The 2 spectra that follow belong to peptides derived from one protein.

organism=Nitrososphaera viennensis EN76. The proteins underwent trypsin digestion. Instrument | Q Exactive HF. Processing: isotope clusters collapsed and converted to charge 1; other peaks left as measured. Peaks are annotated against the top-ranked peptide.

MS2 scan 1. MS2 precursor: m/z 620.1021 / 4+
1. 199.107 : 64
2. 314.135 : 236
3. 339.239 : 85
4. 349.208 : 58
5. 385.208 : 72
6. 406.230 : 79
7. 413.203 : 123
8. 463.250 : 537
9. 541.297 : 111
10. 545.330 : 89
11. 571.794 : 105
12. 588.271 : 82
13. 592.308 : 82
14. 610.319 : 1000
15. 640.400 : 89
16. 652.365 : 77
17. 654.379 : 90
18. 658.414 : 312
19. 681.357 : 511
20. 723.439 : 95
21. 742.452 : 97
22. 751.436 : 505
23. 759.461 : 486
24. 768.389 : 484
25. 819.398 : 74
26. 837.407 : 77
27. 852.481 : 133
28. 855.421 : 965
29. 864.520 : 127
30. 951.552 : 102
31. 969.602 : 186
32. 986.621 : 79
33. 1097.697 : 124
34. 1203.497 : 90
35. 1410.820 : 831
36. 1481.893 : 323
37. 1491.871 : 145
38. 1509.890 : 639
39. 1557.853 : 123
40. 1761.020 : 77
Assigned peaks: y3 349.208 | y4 406.230 | y5 463.250 | y6 610.319 | y7 681.357 | y8 768.389 | y9 855.421 | y16+++ 541.297 | b5 545.330 | b6 658.414 | b7 759.461 | b9 969.602 | b10 1097.697 | b13 1410.820 | b14 1509.890 | y6-H2O 592.308 | y9-H2O 837.407 | b6-H2O 640.400 | b14-H2O 1491.871 | a14 1481.893 | internal TP 199.107 | internal PTD 314.135 | internal PLK 339.239 | internal PTDV 413.203 | internal PLKPTD 652.365
Ranking: {"KTTLTLTPLKPTDVLSSAFGGTTK": "99%"}

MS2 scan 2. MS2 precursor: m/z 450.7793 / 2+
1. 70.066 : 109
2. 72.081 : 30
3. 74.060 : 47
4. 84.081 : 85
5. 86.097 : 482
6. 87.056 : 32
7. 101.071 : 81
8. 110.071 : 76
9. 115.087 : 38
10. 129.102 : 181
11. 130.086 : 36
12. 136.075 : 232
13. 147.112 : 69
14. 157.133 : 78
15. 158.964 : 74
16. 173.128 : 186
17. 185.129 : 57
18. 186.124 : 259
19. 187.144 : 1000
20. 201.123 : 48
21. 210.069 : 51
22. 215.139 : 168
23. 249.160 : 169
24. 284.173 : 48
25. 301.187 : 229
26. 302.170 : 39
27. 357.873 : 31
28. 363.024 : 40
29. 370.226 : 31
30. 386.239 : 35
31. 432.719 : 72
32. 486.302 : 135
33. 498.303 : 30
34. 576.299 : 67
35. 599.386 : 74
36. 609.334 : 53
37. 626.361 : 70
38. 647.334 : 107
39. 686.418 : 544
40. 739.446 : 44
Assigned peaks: y1 147.112 | y3 301.187 | y5 486.302 | y6 599.386 | y7 686.418 | b2 215.139 | b3 302.170 | y1-H2O 129.102 | y1-NH3 130.086 | y2-H2O 186.124 | a1 74.060 | a2 187.144 | internal IS-CO 173.128 | internal IS 201.123 | internal SIGK 386.239 | imm. P 70.066 | imm. K-NH3 84.081 | imm. L/I 86.097
Ranking: {"TISIGKPGK": "99%"}

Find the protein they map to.
Uncharacterized protein (NVIE_016740, A0A060HS03).

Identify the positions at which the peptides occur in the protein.
TISIGKPGK (588-596), KTTLTLTPLKPTDVLSSAFGGTTK (903-926).

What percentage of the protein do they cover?
The peptides include 33 of the 1202 residues of the protein (3%).